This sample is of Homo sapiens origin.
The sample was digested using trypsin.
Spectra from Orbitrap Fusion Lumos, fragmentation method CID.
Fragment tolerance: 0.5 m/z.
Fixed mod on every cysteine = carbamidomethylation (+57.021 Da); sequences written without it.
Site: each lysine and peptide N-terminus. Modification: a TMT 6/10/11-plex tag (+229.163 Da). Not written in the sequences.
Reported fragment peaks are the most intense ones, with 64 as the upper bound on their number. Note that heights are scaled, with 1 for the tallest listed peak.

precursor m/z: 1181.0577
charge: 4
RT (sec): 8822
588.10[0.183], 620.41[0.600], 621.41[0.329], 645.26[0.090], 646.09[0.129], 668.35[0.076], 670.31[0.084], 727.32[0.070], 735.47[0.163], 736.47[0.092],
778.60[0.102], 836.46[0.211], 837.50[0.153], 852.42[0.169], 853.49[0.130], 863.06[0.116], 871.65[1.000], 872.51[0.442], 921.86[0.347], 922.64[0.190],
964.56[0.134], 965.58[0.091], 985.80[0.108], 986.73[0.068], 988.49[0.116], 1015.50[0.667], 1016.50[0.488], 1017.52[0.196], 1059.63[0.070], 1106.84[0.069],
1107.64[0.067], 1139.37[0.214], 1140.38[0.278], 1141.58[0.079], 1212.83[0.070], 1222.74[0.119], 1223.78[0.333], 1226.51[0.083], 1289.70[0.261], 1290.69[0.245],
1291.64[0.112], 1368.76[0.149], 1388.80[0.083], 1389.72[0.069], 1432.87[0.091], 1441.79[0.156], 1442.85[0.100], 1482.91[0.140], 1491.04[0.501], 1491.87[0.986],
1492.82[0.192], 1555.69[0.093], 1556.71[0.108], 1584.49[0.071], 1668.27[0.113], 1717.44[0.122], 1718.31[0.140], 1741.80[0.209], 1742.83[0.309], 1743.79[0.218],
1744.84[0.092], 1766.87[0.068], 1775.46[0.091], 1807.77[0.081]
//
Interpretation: MAYQEYPNSQNWPEDTNFCFQPEQVVDPIQTDPFK - 0.99
Mods: only the fixed ones | Matched intensity: 52% | Bond coverage: 17 of 34 | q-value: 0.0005 | From protein: Microtubule-associated protein 4 (MAP4, P27816) | Location: 108-142 | Order not fixed by the main ion series: M1-E5, P7-N8, S9-Q10, P13-N17, C19-F20, P22-V25, P28-I29, P33-K35
Peaks accounted for: 871.65 = b(12)^2; 1015.50 = b(6); 620.41 = y(3); 1491.04 = y(23)^2; 1016.50 = b(6) isotope; 921.86 = y(14)^2; 1289.70 = y(9); 1290.69 = y(9) isotope; 1139.37 = y(17)^2; 836.46 = y(5); 1741.80 = b(12); 588.10 = y(8)^2; 852.42 = b(5); 735.47 = y(4); 1441.79 = b(10); 1368.76 = y(21)-H2O^2; 964.56 = y(6); 1556.71 = b(11) isotope; 985.80 = y(15)^2; 1442.85 = b(10) isotope; 1555.69 = b(11); 736.47 = y(4) isotope; 965.58 = y(6) isotope; 1388.80 = y(10); 1226.51 = b(8); 1059.63 = y(7)-H2O; 1212.83 = y(18)^2; 1389.72 = y(10) isotope